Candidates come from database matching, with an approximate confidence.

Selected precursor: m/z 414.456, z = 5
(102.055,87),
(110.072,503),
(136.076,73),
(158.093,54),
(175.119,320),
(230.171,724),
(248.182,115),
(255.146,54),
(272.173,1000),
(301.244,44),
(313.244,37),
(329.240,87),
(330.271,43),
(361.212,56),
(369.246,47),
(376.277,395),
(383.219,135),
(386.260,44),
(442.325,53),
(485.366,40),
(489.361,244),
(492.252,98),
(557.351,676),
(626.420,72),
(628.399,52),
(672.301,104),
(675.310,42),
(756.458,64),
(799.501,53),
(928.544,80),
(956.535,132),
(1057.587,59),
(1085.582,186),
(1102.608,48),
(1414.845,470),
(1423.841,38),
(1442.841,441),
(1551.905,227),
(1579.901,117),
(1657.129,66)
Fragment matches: imm E (102.055); imm H (110.072); tag ion (230.171); y1 (376.277); y2 (489.361); y3 (626.420); b3 (628.399); b4 (756.458); a6 (928.544); b6 (956.535); a7 (1057.587); b7 (1085.582); a8 (1414.845); y8-17 (1423.841); b8 (1442.841); y9-18 (1551.905); b9 (1579.901)
Top candidate: (+229.16)-RLEQAEEK(+229.16)HLK(+229.16) (almost certain)
Share of listed intensity explained: 54% | Cleavages seen: 7 of 10 | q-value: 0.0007 | Protein: Golgin subfamily B member 1 (GOLGB1, Q14789) | Residues: 2126-2136 | Organism: Homo sapiens | Order not fixed by the main ion series: R1-E3, A5-E6

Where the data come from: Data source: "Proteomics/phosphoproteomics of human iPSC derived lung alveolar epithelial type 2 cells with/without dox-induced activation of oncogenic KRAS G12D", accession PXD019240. Source organism: Homo sapiens. Experimental condition: strain: iPSC line with NKX2-1 GFP and SFTPC tdTomato reporters; material: iPSC-derived alveolar epithelial type 2 cells; genotype: doxycycline-inducible KRAS G12D in AAVS1; extract: whole proteome; tmt mix: doxycycline vs vehicle. Digestion enzyme: trypsin. Instrument used: Q Exactive HF-X. The peak lists were processed by MaxQuant, which moves fragments of known charge to their 1+ m/z.